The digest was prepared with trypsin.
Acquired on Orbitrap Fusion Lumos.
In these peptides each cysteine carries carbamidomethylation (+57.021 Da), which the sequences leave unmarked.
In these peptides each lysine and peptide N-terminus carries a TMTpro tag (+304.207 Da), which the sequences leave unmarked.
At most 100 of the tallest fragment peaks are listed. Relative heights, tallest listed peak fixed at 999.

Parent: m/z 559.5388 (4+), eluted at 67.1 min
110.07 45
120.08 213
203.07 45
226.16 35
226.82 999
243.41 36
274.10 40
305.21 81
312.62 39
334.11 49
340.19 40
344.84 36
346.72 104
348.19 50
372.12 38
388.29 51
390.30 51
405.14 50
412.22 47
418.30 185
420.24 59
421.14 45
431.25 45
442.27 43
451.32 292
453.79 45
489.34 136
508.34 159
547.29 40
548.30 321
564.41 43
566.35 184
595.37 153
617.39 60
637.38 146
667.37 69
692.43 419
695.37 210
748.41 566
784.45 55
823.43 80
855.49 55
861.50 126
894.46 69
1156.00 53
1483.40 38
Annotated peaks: 748.41 (b(5)), 692.43 (y(4)), 451.32 (y(1)), 418.30 (b(1)), 508.34 (y(2)), 595.37 (y(3)), 489.34 (b(2)), 861.50 (b(6)), 346.72 (y(4)++), 305.21 (tag ion), 420.24 (y(5)++), 390.30 (a(1)), 405.14 (internal MSDA), 334.11 (internal MSD), 421.14 (internal SDAM[+15.9949]), 274.10 (internal SDA), 226.16 (y(1)++)
Candidate peptides:
- IAGSDIMMSDAM[+15.9949]PSGK	50%
- IAGSDIMM[+15.9949]SDAMPSGK	25%
- IAGSDIM[+15.9949]MSDAMPSGK	25%
The site of the modification is ambiguous.